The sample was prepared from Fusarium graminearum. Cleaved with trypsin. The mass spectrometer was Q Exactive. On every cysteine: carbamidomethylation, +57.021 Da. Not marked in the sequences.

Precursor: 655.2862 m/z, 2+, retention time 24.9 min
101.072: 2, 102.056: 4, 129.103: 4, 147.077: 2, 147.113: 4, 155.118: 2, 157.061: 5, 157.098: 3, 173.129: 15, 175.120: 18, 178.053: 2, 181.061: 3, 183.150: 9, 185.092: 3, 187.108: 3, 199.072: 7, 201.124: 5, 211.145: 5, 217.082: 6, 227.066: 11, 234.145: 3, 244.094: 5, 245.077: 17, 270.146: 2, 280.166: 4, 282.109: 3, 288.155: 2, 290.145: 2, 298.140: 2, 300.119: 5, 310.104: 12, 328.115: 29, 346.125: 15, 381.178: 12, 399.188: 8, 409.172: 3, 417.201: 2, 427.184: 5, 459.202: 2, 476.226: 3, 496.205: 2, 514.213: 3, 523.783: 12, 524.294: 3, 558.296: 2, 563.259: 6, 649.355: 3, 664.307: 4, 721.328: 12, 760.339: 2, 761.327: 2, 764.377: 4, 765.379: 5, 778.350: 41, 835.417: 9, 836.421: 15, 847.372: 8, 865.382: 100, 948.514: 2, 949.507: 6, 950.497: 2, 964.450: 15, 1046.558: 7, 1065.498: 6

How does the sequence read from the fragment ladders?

Precursor m/z = 655.2862, charge = 2+, neutral mass = 1308.558 Da.

From the C-terminus, the y series, with water plus one proton (19.018) as its origin:
y1 175.120: +156.102 = R
y2 290.145: +115.025 = D
y3 476.226: +186.081 = W
y4 563.259: +87.033 = S
y5 664.307: +101.048 = T
y6 721.328: +57.021 = G
y7 778.350: +57.022 = G
y8 865.382: +87.032 = S
y9 964.450: +99.068 = V
y10 1065.498: +101.048 = T
From the last y ion up to MH+: 244.07 = a gap, perhaps D + E

b series, read from the N-terminus, beginning at a proton (1.007):
b2 245.077: +244.070 = a gap, perhaps D + E, or M(+15.99) + P
b3 346.125: +101.048 = T

Sequence with mass gaps: [244.070]TVSGGTSWDR.

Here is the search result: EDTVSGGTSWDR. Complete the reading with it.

Gap 244.070 -> ED (244.070)
Its calculated mass is 1308.558 Da, and the precursor gives 1308.558.

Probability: 99%
Interpreted peaks:
- 102.056: a(1)
- 173.129: internal-TV-CO
- 175.120: y(1)
- 187.108: internal-VS
- 201.124: internal-TV
- 217.082: a(2)
- 227.066: b(2)-H2O
- 245.077: b(2)
- 270.146: internal-TVS-H2O
- 288.155: internal-TVS
- 290.145: y(2)
- 328.115: b(3)-H2O
- 346.125: b(3)
- 427.184: b(4)-H2O
- 459.202: y(3)-NH3
- 476.226: y(3)
- 514.213: b(5)-H2O
- 563.259: y(4)
- 664.307: y(5)
- 721.328: y(6)
- 760.339: y(7)-H2O
- 761.327: y(7)-NH3
- 778.350: y(7)
- 847.372: y(8)-H2O
- 865.382: y(8)
- 964.450: y(9)
- 1065.498: y(10)